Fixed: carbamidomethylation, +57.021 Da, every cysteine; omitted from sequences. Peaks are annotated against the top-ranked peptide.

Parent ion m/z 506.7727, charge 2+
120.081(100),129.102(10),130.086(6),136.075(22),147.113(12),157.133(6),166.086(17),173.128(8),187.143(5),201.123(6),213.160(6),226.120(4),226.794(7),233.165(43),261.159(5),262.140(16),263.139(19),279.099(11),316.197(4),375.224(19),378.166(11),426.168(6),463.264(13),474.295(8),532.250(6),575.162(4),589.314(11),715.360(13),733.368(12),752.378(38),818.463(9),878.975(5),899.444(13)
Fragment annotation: 147.113 = y1 +K, 262.140 = y2 +D, 375.224 = y3 +L, 474.295 = y4 +V, 589.314 = y5 +D, 752.378 = y6 +Y, 899.444 = y7 +F, 261.159 = b2 +LF, 129.102 = y1-H2O, 130.086 = y1-NH3, 233.165 = a2, 213.160 = internal-VL, 279.099 = internal-YD, 378.166 = internal-YDV, 426.168 = internal-FYD, 120.081 = imm(F), 136.075 = imm(Y)
Proposed peptide: LFYDVLDK (99%)
PTMs: none; Formula: C49H73N9O14; Monoisotopic mass: 1011.5277 Da; Explained intensity: 71%; Bonds covered: 7 of 7; Protein's organism: Olea europaea

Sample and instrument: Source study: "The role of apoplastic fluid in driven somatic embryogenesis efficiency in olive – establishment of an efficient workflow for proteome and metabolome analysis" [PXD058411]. Sample source (organism): Olea europaea subsp. europaea. Conditioned medium centrifuged, filtered (0.45/0.22 µm), lyophilized, TCA/acetone precipitated (or loaded directly), S-Trap trypsin digestion, C18 StageTip cleanup; nanoLC on 50 cm C18, 90 min gradient, Orbitrap Exploris 240 positive DDA top20 HCD. Sample details: strain: cultivar Galega vulgar, embryogenic line; material: conditioned culture medium (secretome). Digestion enzyme: trypsin. Measurements were performed with Orbitrap Exploris 240 as the instrument.